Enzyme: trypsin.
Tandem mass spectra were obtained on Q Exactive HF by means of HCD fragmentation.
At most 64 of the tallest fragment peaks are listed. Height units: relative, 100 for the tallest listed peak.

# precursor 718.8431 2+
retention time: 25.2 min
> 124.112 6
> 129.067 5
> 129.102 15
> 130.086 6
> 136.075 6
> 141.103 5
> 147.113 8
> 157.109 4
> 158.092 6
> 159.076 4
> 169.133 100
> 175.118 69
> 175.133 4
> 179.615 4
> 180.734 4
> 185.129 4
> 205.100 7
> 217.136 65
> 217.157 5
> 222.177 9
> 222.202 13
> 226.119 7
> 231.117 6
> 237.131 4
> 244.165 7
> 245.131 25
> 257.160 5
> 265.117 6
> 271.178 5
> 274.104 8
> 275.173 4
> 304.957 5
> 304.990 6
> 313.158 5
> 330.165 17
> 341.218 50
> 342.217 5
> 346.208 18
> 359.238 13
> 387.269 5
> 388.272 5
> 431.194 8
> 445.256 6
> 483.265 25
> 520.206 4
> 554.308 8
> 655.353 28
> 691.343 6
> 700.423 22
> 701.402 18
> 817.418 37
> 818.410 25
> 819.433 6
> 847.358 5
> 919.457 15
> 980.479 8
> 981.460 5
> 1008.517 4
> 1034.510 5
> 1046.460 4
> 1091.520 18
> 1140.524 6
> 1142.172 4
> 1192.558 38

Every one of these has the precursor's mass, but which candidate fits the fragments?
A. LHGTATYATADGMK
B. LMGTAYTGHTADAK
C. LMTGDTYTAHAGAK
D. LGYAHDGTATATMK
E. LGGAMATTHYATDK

C, sequence LMTGDTYTAHAGAK. Count the b and y ions that match: 1 for A, 4 for B, 12 for C, 1 for D and 1 for E.

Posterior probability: 99%
Assignments: {"129.102": "y1-H2O", "130.086": "y1-NH3", "136.075": "imm(Y)", "147.113": "y1", "217.136": "a2", "245.131": "b2", "257.160": "y3-H2O", "274.104": "int. TGD", "275.173": "y3", "346.208": "y4", "483.265": "y5", "554.308": "y6", "655.353": "y7", "818.410": "y8", "919.457": "y9", "1034.510": "y10", "1091.520": "y11", "1192.558": "y12"}